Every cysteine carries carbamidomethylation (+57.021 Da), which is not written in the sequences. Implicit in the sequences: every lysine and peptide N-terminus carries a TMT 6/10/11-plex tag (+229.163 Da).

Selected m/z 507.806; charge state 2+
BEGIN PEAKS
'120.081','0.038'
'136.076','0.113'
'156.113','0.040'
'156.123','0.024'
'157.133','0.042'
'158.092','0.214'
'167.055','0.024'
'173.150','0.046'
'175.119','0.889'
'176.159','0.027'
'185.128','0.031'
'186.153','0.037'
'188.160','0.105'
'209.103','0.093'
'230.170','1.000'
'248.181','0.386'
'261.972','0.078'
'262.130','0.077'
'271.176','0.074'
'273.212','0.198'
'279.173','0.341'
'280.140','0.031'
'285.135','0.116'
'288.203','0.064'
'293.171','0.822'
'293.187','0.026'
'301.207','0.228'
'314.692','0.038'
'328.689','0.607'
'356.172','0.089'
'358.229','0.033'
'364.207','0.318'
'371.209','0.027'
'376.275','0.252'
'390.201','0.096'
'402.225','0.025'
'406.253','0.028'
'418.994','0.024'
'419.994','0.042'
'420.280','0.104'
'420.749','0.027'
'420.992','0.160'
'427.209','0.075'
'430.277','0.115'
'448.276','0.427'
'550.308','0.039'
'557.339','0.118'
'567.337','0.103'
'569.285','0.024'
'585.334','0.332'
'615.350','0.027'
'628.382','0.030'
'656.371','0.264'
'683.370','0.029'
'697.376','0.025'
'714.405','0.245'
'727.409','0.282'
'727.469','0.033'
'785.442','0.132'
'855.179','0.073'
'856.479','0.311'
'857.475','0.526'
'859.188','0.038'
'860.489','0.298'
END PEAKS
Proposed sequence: AFHAALR, 99%
Modified residues: only the fixed ones
Formula: C44[13C]4H76N13[15N]O10
Source protein: Actin-related protein 2/3 complex subunit 5-like protein (ARPC5L, Q9BPX5)
Position in protein: 56-62
Protein's organism: Homo sapiens
Observed mass: 1013.597 Da
Stretches of unproven order: none
Peak assignments:
BEGIN PEAKS
'120.081','0.038' [immonium F]
'136.076','0.113' [?]
'156.113','0.040' [?]
'156.123','0.024' [?]
'157.133','0.042' [internal AL-CO]
'158.092','0.214' [y1-NH3]
'167.055','0.024' [?]
'173.150','0.046' [?]
'175.119','0.889' [y1]
'176.159','0.027' [?]
'185.128','0.031' [internal AL]
'186.153','0.037' [?]
'188.160','0.105' [?]
'209.103','0.093' [internal HA]
'230.170','1.000' [cleaved tag]
'248.181','0.386' [?]
'261.972','0.078' [?]
'262.130','0.077' [?]
'271.176','0.074' [y2-NH3]
'273.212','0.198' [a1]
'279.173','0.341' [?]
'280.140','0.031' [internal HAA]
'285.135','0.116' [internal FH]
'288.203','0.064' [y2]
'293.171','0.822' [?]
'293.187','0.026' [?]
'301.207','0.228' [b1]
'314.692','0.038' [?]
'328.689','0.607' [b4 2+]
'356.172','0.089' [internal FHA]
'358.229','0.033' [?]
'364.207','0.318' [b5 2+]
'371.209','0.027' [?]
'376.275','0.252' [?]
'390.201','0.096' [?]
'402.225','0.025' [?]
'406.253','0.028' [?]
'418.994','0.024' [?]
'419.994','0.042' [?]
'420.280','0.104' [a2]
'420.749','0.027' [b6 2+]
'420.992','0.160' [?]
'427.209','0.075' [internal FHAA]
'430.277','0.115' [y4]
'448.276','0.427' [b2]
'550.308','0.039' [y5-NH3]
'557.339','0.118' [a3]
'567.337','0.103' [y5]
'569.285','0.024' [?]
'585.334','0.332' [b3]
'615.350','0.027' [?]
'628.382','0.030' [?]
'656.371','0.264' [b4]
'683.370','0.029' [?]
'697.376','0.025' [y6-NH3]
'714.405','0.245' [y6]
'727.409','0.282' [b5]
'727.469','0.033' [?]
'785.442','0.132' [?]
'855.179','0.073' [?]
'856.479','0.311' [?]
'857.475','0.526' [?]
'859.188','0.038' [?]
'860.489','0.298' [?]
END PEAKS

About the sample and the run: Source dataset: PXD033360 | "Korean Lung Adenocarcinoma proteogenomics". Species: Homo sapiens. Recorded for this sample: material: lung tissue; clinical group: never-smoker lung adenocarcinoma without EGFR or ALK alteration; extract: tryptic peptides, high-pH reversed-phase fraction, global proteome; fraction: 11. Proteolysis: trypsin. MS/MS on Q Exactive, fragmentation by HCD.